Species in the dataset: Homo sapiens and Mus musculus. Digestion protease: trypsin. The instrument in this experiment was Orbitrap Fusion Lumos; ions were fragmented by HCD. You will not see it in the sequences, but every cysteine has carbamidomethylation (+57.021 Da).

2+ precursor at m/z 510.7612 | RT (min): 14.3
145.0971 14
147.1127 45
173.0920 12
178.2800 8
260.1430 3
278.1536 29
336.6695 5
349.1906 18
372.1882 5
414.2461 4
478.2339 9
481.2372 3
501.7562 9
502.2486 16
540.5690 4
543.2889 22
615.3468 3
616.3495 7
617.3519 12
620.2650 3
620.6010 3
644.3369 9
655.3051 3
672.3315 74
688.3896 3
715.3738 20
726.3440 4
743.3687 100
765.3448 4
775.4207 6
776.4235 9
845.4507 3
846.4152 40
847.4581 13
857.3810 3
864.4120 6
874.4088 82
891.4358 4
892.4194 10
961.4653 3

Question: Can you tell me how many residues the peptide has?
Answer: Number of residues: 9.

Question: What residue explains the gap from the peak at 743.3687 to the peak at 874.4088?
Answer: Spacing 131.0401 -> methionine (M), residue mass 131.0405.

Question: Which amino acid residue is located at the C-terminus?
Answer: That is lysine (K).

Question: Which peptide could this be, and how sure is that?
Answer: RVSAEEAMK (0.99)

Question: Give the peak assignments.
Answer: y1 = 147.1127 | y2-H2O = 260.1430 | y2 = 278.1536 | b6^2+ = 336.6695 | y3 = 349.1906 | b7^2+ = 372.1882 | b4 = 414.2461 | y4 = 478.2339 | prec-H2O^2+ = 501.7562 | prec-NH3^2+ = 502.2486 | b5 = 543.2889 | a6 = 644.3369 | b6-NH3 = 655.3051 | b6 = 672.3315 | a7 = 715.3738 | b7-NH3 = 726.3440 | b7 = 743.3687 | y7 = 765.3448 | a8 = 846.4152 | b8-NH3 = 857.3810 | y8 = 864.4120 | b8 = 874.4088

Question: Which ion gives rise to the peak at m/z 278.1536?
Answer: You are looking at y2 at m/z 278.1536, which corresponds to the last 2 residues (MK), charge 1+.

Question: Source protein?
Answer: Cyclin-dependent kinase 17 (CDK17, Q00537, Homo sapiens), residues 461 to 469.

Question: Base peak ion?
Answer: The peak at m/z 743.3687 is assigned to b7, which represents the first 7 residues (RVSAEEA), charge 1+.